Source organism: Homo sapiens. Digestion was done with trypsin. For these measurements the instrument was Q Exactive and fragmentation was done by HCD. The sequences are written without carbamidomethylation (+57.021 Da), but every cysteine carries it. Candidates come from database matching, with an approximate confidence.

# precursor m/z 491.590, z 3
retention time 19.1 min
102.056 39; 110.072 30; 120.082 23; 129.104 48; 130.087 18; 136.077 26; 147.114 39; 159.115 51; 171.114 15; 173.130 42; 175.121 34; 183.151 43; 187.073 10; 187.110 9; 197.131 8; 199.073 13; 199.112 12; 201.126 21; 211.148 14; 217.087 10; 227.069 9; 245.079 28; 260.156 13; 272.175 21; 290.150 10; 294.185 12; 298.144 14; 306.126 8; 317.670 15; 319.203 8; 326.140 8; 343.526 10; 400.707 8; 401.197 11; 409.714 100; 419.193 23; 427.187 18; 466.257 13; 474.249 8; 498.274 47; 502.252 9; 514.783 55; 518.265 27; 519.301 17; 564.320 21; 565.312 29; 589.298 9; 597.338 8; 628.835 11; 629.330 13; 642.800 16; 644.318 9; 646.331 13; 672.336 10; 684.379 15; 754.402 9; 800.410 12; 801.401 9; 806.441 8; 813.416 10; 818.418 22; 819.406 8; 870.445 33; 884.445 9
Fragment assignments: 102.06 [a1], 175.12 [y1], 217.09 [a2], 227.07 [b2-18], 245.08 [b2], 260.16 [y4(2+)], 317.67 [y5(2+)], 326.14 [b3-18], 400.71 [y7-18(2+)], 401.20 [y7-17(2+)], 409.71 [y7(2+)], 427.19 [b4-18], 466.26 [y8(2+)], 514.78 [y9(2+)], 519.30 [y4], 565.31 [y10(2+)], 800.41 [y7-18], 801.40 [y7-17], 818.42 [y7]
Interpretation: EDVTPIPSDSTRR [0.99]
PTMs: none
Molecular formula: C60H101N19O24
Theoretical neutral mass: 1471.7267 Da
Explained intensity: 35%
Backbone bonds with an ion: 8 of 12
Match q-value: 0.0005
From protein: Small ribosomal subunit protein uS11 (RPS14, P62263)
Position in protein: 130-142
Cleavage: one end was not made by the enzyme